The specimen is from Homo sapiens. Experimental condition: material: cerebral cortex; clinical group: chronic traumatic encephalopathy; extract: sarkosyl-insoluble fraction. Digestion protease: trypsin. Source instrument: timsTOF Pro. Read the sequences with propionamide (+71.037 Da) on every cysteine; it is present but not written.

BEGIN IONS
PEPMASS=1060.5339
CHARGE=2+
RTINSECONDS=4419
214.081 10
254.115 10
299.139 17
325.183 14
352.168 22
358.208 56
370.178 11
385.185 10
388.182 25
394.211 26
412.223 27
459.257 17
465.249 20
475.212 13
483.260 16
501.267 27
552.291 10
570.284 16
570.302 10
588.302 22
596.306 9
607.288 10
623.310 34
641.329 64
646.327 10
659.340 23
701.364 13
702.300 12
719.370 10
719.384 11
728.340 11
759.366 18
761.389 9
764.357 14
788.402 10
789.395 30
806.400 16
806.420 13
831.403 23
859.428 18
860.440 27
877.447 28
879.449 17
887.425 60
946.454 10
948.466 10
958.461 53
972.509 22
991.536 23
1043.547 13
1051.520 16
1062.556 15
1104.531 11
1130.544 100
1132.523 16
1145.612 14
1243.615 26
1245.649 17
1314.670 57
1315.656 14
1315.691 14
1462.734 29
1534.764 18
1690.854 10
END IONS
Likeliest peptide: SALSAASAFAIATAGANEGTPNK
Estimated confidence: confident
Calculated monoisotopic mass: 2119.0546 Da | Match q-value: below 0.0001 | Source protein: Ras-specific guanine nucleotide-releasing factor 1 (RASGRF1, Q13972) | Protein positions: 898-920 | Measured neutral mass: 2119.053 Da | Order taken from the database: S1-A5, A12-T13, G15-A16, N17-G19, P21-K23
Fragment ions:
358.208  y3 +PNK
459.257  y4 +T
759.366  y7 +NEG
887.425  y9 +GA
958.461  y10 +A
1130.544  y12 +AT
1243.615  y13 +I
1314.670  y14 +A
1690.854  y18
501.267  b6
588.302  b7 +S
659.340  b8 +A
806.400  b9 +F
877.447  b10 +A
412.223  b5-H2O
483.260  b6-H2O
570.284  b7-H2O
641.329  b8-H2O
788.402  b9-H2O
859.428  b10-H2O
972.509  b11-H2O
1043.547  b12-H2O
1051.520  p-H2O(2+)